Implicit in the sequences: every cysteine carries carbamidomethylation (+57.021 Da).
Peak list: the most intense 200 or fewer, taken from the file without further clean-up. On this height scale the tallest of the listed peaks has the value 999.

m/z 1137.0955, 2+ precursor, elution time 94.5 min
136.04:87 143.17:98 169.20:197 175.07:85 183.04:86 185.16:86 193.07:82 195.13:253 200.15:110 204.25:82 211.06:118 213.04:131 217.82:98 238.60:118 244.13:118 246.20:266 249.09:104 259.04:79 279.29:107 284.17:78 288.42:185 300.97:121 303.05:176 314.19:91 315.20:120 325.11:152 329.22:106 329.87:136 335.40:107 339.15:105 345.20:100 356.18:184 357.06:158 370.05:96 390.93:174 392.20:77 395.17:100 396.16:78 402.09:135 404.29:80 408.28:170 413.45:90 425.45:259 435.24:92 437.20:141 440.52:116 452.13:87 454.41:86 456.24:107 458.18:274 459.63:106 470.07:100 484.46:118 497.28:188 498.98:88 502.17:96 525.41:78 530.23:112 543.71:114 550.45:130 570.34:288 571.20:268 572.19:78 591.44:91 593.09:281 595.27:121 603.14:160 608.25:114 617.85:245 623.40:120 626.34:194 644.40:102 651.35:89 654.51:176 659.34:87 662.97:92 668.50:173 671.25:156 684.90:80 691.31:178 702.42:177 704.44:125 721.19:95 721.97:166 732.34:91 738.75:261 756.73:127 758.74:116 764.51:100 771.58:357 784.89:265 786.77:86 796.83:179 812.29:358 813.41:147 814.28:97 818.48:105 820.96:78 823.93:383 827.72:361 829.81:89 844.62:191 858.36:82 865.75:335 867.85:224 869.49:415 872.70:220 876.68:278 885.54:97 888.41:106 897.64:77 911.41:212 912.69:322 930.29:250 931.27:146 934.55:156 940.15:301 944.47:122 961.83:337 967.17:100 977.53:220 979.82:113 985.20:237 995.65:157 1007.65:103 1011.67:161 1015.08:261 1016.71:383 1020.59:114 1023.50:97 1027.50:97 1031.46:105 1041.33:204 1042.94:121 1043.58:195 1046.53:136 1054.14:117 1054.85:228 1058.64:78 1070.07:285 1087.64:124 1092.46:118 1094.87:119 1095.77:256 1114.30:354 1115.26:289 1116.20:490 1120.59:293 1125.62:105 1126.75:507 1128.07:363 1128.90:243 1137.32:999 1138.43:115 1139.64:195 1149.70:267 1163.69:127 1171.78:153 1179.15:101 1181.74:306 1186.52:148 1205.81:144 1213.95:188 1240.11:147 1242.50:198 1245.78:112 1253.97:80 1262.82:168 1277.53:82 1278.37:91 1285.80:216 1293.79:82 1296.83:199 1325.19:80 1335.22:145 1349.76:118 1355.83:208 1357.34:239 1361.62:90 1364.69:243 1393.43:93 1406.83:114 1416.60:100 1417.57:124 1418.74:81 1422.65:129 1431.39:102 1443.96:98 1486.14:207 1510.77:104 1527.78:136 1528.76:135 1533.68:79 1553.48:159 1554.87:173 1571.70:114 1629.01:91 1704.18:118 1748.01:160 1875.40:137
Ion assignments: 175.07 y1 +R | 246.20 y2 +A | 912.69 y8 | 1011.67 y9 +V | 1181.74 y11 +GL | 591.44 y11++ | 1296.83 y12 +D | 200.15 b2 +AK | 329.22 b3 +E | 702.42 b6 +ELM | 977.53 b8 +QF | 1092.46 b9 +D | 1361.62 b12 +GLV | 1163.69 y11-H2O | 183.04 b2-NH3 | 812.29 b7-H2O | 458.18 y4 or b4 | 1571.70 y14 or b14-H2O | 1128.07 prec-H2O++
Leading candidate: AKEELMQFDGLVVEILPDAR 99%
Error: -0.4 ppm
Share of listed intensity explained: 11%
Bonds covered: 9 of 19
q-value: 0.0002
Source protein: Translation initiation factor IF-1 (infA, A0A1S1P2X5)
Protein's organism: Methylorubrum extorquens
Measured neutral mass: 2272.176 Da

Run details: Sample from Methylorubrum extorquens PA1. Conditions of this sample: strain: PA1; material: bacterial cells. Digested with trypsin. Run on Orbitrap Fusion, fragmented with HCD. Fragments were measured at unit resolution, so match them within 0.5 m/z.